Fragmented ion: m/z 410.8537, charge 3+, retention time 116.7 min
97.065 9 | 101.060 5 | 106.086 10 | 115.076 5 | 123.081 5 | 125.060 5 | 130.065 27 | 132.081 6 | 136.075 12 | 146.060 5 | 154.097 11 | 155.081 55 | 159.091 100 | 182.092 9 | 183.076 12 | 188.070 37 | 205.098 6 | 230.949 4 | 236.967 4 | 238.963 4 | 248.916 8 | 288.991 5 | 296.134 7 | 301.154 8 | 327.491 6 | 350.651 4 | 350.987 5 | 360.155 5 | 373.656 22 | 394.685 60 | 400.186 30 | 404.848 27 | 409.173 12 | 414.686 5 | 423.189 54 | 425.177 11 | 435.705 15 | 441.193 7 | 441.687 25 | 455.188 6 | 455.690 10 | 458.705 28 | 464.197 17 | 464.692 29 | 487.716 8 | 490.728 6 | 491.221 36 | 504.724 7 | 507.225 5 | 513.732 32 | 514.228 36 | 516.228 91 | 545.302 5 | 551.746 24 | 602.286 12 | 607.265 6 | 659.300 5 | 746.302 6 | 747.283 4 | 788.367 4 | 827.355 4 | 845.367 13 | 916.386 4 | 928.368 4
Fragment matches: 404.848 -> precursor-H2O+++
Peptide: MNEGAEHMRR (weak)
Measured neutral mass: 1229.539 Da

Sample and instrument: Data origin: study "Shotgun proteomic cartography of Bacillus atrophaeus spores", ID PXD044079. The specimen is from Bacillus atrophaeus ATCC 9372. The sample: strain: ATCC 9372; material: spores; extract: SDS-PAGE single band, trypsin digest. The proteins were cleaved with trypsin. Data acquired on Q Exactive HF.